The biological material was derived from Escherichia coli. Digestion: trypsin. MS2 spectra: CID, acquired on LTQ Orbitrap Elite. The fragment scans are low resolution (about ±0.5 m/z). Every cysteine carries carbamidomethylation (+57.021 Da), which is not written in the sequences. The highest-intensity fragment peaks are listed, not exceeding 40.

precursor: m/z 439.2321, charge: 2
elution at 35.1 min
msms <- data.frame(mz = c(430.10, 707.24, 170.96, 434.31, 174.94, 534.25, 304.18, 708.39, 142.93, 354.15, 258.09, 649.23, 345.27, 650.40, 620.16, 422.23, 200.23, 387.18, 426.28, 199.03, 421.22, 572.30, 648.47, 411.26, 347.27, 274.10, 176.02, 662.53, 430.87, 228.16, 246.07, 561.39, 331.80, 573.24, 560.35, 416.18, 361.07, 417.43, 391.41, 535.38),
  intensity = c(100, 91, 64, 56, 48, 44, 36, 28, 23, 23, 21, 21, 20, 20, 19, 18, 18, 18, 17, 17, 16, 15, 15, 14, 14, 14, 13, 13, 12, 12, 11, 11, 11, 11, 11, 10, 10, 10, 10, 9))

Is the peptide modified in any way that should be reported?
No, none to report.

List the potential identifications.
VASWSTAR
Est. probability: 0.99

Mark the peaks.
a2 (142.93) | b2 (170.96) | y1 (174.94) | y2 (246.07) | b3 (258.09) | y3 (347.27) | y6++ (354.15) | precursor-H2O++ (430.10) | y4 (434.31) | y5 (620.16) | y6 (707.24) | y6 isotope (708.39)

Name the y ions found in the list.
y1, y2, y3, y4, y5 and y6.